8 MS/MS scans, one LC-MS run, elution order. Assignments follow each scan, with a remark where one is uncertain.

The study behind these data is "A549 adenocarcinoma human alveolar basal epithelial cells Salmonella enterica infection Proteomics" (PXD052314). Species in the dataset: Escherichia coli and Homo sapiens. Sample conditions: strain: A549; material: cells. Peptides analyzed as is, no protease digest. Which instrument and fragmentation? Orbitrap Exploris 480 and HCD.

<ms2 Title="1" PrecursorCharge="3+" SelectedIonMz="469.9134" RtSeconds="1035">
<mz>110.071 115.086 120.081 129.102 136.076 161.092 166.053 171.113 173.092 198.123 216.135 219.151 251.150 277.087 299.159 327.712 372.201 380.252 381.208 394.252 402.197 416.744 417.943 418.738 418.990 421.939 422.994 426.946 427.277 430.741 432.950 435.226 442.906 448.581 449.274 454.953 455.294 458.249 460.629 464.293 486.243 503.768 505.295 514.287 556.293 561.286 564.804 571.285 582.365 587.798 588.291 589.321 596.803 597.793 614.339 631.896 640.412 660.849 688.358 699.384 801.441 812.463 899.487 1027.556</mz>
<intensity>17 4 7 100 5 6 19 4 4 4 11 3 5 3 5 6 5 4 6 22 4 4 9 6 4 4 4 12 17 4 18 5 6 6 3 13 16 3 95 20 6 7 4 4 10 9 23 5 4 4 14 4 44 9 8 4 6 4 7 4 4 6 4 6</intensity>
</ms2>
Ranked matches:
* SKADVERKLSQM(ox), probability 90%
Peak annotations: y1+ (166.053), y8++ (503.768), y9++ (561.286), y10++ (596.803), y11++ (660.849), b2+ (216.135), b4+ (402.197), y2-NH3+ (277.087), y6-NH3++ (381.208), y10-CH4SO++ (564.804), y10-H2O++ (587.798), y10-NH3++ (588.291), b2-H2O+ (198.123), b9-H2O++ (505.295), precursor-CH4SO+++ (448.581)

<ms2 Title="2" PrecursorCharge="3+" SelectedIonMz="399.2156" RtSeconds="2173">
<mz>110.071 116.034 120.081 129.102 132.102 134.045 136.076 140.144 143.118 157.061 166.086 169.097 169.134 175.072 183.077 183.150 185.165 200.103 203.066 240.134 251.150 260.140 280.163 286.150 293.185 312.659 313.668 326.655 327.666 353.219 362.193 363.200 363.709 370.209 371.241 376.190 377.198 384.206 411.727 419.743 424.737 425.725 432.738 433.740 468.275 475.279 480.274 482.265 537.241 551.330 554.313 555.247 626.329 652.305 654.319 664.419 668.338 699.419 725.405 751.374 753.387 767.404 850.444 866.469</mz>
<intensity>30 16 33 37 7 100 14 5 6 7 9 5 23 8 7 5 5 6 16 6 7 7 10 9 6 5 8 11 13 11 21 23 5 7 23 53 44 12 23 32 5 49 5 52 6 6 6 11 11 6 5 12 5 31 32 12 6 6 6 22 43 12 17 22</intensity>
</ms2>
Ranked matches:
* SDSKHVVLPVD, probability 98%
Peak annotations: y1+ (134.045), b2+ (203.066), b5+ (555.247), b6+ (654.319), b6++ (327.666), b7+ (753.387), b7++ (377.198), b8+ (866.469), b8++ (433.740), b9++ (482.265), y1-H2O+ (116.034), b5-H2O+ (537.241), b8-H2O++ (424.737), a2+ (175.072), a6+ (626.329), immonium H (110.071)

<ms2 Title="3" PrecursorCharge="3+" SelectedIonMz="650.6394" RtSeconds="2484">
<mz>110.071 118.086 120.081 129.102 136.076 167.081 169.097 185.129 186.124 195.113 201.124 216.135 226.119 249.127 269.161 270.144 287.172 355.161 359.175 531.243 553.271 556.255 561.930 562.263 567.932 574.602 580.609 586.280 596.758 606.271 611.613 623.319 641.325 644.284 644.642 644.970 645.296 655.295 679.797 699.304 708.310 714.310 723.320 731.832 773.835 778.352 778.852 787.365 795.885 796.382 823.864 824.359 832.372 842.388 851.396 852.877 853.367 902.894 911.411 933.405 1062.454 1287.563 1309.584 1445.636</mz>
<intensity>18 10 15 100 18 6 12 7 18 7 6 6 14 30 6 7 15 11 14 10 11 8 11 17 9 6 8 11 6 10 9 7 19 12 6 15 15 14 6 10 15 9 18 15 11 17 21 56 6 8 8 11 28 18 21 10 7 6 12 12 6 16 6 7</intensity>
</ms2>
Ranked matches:
* (pyro)-QKHQQDEGQGGLNNETAL, probability 55%
Peak annotations: y14+ (1445.636), b9+ (1062.454), b12++ (645.296), b15++ (823.864), y2-H2O+ (185.129), y6-NH3+ (644.284), y17-NH3++ (911.411), precursor-H2O+++ (644.642), precursor-NH3+++ (644.970), immonium H (110.071), b15++ M+1 (824.359)

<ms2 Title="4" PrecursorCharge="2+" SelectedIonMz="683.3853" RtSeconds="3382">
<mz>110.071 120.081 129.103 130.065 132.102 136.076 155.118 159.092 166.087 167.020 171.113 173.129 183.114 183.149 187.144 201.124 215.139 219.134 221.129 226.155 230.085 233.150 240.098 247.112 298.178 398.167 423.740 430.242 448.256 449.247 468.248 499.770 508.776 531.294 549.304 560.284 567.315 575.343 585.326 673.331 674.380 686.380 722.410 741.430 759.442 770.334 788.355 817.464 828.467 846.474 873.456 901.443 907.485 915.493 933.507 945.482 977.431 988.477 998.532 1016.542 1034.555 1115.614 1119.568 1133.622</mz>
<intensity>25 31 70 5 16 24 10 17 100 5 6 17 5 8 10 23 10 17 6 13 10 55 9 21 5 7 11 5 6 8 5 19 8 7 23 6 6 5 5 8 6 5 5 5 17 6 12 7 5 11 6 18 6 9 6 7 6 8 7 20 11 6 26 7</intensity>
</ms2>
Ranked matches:
* FTKATPLSSTVTL, probability 99%
Peak annotations: y1+ (132.102), y2+ (233.150), y8+ (817.464), b4+ (448.256), b5+ (549.304), b7+ (759.442), b8+ (846.474), b8++ (423.740), b9+ (933.507), b10+ (1034.555), b11+ (1133.622), b11++ (567.315), y2-H2O+ (215.139), b4-H2O+ (430.242), b5-H2O+ (531.294), b7-H2O+ (741.430), b8-H2O+ (828.467), b9-H2O+ (915.493), b10-H2O+ (1016.542), b10-H2O++ (508.776), b11-H2O+ (1115.614), a2+ (221.129), precursor-H2O++ (674.380), int. PLS (298.178), int. PLSSTV (585.326), immonium F (120.081)

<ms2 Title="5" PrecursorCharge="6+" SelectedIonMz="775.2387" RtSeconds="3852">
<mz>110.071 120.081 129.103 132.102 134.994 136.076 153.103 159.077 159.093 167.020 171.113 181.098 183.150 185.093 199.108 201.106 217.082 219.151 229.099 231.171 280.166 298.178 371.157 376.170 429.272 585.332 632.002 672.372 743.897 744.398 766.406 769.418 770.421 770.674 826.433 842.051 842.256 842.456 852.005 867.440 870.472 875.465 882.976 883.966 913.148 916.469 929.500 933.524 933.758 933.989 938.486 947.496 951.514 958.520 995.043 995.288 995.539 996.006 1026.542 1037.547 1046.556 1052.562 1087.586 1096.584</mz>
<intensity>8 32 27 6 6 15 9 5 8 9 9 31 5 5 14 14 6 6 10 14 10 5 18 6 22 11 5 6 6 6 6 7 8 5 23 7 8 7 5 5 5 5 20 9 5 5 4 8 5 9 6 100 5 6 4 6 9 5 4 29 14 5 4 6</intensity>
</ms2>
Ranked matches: unidentified

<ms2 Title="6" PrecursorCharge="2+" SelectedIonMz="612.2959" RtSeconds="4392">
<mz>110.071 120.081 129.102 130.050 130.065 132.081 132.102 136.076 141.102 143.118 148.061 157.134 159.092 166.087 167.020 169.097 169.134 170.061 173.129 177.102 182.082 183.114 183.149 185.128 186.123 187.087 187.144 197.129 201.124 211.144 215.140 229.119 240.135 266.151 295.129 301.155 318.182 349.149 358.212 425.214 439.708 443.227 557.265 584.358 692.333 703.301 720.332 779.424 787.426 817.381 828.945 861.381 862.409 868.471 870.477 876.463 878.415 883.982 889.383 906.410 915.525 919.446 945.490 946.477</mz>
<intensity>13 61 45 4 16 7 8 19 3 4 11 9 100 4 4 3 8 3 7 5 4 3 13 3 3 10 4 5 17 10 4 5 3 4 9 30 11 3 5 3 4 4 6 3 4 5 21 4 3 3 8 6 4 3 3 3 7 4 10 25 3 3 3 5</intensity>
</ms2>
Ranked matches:
* AGDKANYWWL, probability 95%
Peak annotations: y1+ (132.102), y2+ (318.182), b5+ (443.227), b6+ (557.265), b7+ (720.332), b8+ (906.410), b5-H2O+ (425.214), b7-NH3+ (703.301), b8-NH3+ (889.383), a7+ (692.333), a8+ (878.415), int. ANY (349.149), immonium Y (136.076), immonium W (159.092)

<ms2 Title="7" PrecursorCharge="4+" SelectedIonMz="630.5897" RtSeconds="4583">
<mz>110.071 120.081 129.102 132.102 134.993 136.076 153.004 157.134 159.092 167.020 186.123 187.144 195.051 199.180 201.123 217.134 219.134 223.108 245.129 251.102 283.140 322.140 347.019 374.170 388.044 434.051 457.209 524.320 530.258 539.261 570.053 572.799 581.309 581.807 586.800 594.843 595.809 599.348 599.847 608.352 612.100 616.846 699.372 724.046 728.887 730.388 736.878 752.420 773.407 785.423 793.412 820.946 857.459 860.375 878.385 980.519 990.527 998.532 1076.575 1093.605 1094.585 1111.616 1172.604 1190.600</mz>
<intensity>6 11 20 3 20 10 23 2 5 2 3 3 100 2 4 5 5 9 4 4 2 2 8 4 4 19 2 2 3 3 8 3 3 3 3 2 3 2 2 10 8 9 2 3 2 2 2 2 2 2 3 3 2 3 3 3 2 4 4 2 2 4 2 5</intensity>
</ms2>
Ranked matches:
* EAGKDDYVKALPGQLKPFETLLS, probability 90%
Peak annotations: y2+ (219.134), y11++ (616.846), b8+ (878.385), b10++ (539.261), b11+ (1190.600), b11++ (595.809), b14++ (736.878), b15++ (793.412), b16++ (857.459), y2-H2O+ (201.123), b8-H2O+ (860.375), b10-H2O++ (530.258), b11-H2O+ (1172.604), b11-H2O++ (586.800), immonium F (120.081), immonium Y (136.076)

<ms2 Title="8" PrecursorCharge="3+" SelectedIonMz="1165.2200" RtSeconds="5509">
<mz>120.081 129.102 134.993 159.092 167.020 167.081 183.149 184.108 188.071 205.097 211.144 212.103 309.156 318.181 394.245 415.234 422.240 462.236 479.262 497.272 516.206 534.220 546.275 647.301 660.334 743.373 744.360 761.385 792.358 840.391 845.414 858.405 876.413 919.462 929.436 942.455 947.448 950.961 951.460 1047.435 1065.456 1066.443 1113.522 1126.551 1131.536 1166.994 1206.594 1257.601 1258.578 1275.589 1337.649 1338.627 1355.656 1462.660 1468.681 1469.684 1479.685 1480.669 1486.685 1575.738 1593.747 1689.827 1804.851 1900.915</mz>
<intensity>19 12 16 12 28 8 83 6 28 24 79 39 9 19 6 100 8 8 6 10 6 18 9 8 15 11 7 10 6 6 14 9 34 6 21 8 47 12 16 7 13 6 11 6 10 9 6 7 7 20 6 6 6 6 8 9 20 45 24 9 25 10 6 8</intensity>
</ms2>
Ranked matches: not identified